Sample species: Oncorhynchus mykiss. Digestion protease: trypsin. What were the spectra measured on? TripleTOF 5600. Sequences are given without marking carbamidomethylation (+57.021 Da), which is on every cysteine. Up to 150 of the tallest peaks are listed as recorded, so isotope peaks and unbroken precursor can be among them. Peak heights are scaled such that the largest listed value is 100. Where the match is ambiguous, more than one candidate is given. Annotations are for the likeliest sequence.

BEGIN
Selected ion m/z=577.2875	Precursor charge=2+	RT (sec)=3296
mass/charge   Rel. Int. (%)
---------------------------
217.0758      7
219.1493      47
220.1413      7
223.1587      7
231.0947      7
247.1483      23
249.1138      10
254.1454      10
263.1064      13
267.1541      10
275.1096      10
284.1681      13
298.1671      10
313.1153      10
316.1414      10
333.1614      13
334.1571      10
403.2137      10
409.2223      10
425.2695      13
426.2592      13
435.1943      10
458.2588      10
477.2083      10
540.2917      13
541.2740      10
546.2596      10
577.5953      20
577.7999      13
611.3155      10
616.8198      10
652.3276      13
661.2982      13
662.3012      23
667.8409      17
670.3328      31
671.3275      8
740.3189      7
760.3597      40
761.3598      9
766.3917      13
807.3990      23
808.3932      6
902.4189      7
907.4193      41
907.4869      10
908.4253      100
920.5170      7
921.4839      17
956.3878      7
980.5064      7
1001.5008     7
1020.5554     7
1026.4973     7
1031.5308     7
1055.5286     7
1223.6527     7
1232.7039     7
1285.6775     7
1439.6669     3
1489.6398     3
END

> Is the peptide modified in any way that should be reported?
None.

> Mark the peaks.
219.1493 [a2+] | 247.1483 [b2+] | 284.1681 [y2+] | 546.2596 [y4+] | 661.2982 [y5+] | 760.3597 [y6+] | 761.3598 [y6+ isotope] | 907.4193 [y7+]

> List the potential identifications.
VFFVDDFHK, 99%

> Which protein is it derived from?
Collagen type VI alpha 6 chain (A0A8C7NLH4), residues 901 to 909 (not unique: other genes encoding it, 5).

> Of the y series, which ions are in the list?
y2, y4, y5, y6 and y7.